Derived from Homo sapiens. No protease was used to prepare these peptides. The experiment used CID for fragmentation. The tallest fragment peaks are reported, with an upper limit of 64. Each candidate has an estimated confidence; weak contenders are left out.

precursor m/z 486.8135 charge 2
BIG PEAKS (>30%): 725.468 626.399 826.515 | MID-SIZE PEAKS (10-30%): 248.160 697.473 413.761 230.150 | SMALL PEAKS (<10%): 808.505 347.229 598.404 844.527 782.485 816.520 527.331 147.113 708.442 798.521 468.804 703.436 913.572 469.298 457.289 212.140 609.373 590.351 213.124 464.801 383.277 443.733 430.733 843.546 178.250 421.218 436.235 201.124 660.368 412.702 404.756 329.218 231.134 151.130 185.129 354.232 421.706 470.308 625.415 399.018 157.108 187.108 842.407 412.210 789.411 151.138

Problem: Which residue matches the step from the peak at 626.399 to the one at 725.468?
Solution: They sit 99.069 apart, and that matches valine (V) (residue mass 99.068).

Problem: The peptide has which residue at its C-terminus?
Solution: Residue: lysine (K).

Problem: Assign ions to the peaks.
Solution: 147.113 [y1+ +K], 248.160 [y2+ +T], 347.229 [y3+ +V], 590.351 [y6+ +SGV], 703.436 [y7+ +L], 816.520 [y8+ +I], 383.277 [b3+ +RIL], 470.308 [b4+ +S], 527.331 [b5+ +G], 626.399 [b6+ +V], 725.468 [b7+ +V], 826.515 [b8+ +T], 413.761 [b8++], 230.150 [y2-H2O+], 231.134 [y2-NH3+], 329.218 [y3-H2O+], 609.373 [b6-NH3+], 708.442 [b7-NH3+], 354.232 [b7-H2O++], 808.505 [b8-H2O+], 404.756 [b8-H2O++], 598.404 [a6+], 697.473 [a7+], 798.521 [a8+], 201.124 [internal LS]

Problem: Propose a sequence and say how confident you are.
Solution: RILSGVVTK
Est. probability: 99%

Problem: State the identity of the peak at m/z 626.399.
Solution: The signal at m/z 626.399 corresponds to b6+, namely the first 6 residues (RILSGV), charge 1+.

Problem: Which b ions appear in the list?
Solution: b3, b4, b5, b6, b7 and b8.

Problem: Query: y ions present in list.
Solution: y1, y2, y3, y6, y7 and y8.

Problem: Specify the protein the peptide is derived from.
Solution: Small ribosomal subunit protein uS17 (RPS11, P62280), residues 71 to 79.